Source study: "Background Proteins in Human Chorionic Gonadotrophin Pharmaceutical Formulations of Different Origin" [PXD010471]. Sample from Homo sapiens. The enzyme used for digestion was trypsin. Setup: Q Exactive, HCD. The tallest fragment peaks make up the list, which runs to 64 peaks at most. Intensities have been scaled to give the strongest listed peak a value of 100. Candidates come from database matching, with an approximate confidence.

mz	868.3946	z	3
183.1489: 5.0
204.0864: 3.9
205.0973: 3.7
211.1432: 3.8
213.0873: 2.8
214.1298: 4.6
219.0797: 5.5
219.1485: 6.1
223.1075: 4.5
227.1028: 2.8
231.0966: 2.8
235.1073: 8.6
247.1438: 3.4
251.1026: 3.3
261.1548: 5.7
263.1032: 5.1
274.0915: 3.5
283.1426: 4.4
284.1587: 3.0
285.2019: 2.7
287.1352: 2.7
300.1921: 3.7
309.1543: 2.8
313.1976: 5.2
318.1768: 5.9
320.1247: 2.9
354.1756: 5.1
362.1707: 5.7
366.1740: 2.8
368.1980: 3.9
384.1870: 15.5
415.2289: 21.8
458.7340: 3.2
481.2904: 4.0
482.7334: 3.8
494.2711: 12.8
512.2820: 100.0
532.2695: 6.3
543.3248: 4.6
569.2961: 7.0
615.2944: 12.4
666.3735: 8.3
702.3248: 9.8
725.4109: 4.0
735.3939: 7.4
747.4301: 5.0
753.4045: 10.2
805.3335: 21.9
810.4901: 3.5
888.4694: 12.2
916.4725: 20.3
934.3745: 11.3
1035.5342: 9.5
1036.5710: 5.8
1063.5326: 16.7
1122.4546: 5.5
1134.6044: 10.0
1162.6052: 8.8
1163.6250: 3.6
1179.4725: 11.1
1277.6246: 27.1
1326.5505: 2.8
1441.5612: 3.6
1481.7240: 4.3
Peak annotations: y3 = 261.1548; y4 = 318.1768; y5 = 415.2289; y6 = 512.2820; y7 = 615.2944; y8 = 702.3248; y9 = 805.3335; y10 = 934.3745; y12 = 1122.4546; y13 = 1179.4725; y14 = 1326.5505; y15 = 1441.5612; b2 = 214.1298; b3 = 313.1976; b5 = 481.2904; b7 = 666.3735; b8 = 753.4045; b9 = 916.4725; b9++ = 458.7340; b10 = 1063.5326; b10++ = 532.2695; b11 = 1162.6052; b12 = 1277.6246; b14 = 1481.7240; b8-H2O = 735.3939; b8-H2O++ = 368.1980; a3 = 285.2019; a9 = 888.4694; a10 = 1035.5342; a11 = 1134.6044; FG internal = 205.0973; TE-H2O internal = 213.0873; FV-CO internal = 219.1485; SY-CO internal = 223.1075; TE internal = 231.0966; DF-CO internal = 235.1073; FV internal = 247.1438; SY internal = 251.1026; DF internal = 263.1032; PPGG internal = 309.1543; DFG internal = 320.1247; PAGQ internal = 354.1756; FVD internal = 362.1707; PPGGG internal = 366.1740
Peptide: GRVPAGQSYFVDFGSTECSCPPGGGK
Match confidence: 99%
Runners-up: none
Calculated mass: 2602.1581 Da
Backbone bonds with an ion: 19 of 25
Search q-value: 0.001
Source protein: Fibulin-2 (FBLN2, P98095)
Protein positions: 81-106
Protein's organism: Homo sapiens
Precursor neutral mass: 2602.162 Da
Residues the ladder does not order: G1-R2, P4-A5, G6-Q7, S15-T16, G24-K26